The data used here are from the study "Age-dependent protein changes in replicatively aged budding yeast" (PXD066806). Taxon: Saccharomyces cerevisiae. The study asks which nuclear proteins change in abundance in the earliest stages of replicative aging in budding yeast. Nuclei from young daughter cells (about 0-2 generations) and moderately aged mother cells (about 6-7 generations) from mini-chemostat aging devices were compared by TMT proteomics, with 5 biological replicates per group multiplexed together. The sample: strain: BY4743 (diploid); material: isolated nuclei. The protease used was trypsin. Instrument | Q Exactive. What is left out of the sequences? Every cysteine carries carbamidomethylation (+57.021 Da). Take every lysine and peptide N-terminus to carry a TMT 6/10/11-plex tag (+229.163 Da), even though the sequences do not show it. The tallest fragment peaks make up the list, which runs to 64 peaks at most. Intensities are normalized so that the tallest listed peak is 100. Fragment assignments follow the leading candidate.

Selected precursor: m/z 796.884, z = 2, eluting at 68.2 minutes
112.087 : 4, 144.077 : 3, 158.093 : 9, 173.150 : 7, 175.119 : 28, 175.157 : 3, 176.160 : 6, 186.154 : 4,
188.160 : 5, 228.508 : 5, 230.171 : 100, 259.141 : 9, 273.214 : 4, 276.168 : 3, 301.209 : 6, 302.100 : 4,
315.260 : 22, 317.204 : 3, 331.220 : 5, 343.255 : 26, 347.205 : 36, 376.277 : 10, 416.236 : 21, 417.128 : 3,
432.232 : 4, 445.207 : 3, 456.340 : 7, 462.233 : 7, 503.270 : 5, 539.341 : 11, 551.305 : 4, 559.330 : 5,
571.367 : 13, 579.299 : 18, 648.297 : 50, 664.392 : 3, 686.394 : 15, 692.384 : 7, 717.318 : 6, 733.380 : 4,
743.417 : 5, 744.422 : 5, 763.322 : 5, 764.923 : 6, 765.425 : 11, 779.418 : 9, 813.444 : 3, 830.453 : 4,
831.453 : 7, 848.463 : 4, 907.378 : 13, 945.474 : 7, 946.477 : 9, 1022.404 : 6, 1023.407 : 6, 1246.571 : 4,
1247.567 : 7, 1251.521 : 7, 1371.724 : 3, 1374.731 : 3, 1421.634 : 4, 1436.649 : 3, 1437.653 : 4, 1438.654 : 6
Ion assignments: 175.12 (y1), 276.17 (y2), 347.21 (y3), 462.23 (y4), 648.30 (y6), 763.32 (y7), 907.38 (y9), 1022.40 (y10), 343.26 (b1), 456.34 (b2), 571.37 (b3), 686.39 (b4), 743.42 (b5), 830.45 (b6), 945.47 (b7), 1246.57 (b10), 158.09 (y1-NH3), 259.14 (y2-NH3), 445.21 (y4-NH3), 315.26 (a1), 302.10 (internal N(deam)GE), 417.13 (internal N(deam)GED), 112.09 (imm. R-NH3), 230.17 (tag ion), 1023.41 (y10 13C)
Assignment: ILDDGSN(deam)GEDATR, probability 0.99
Chemical formula: C61[13C]4H106N17[15N]O28 | Calculated monoisotopic mass: 1591.7528 Da | Matched intensity: 61% | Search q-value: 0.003 | Taxon: Saccharomyces cerevisiae | Neutral mass: 1591.753 Da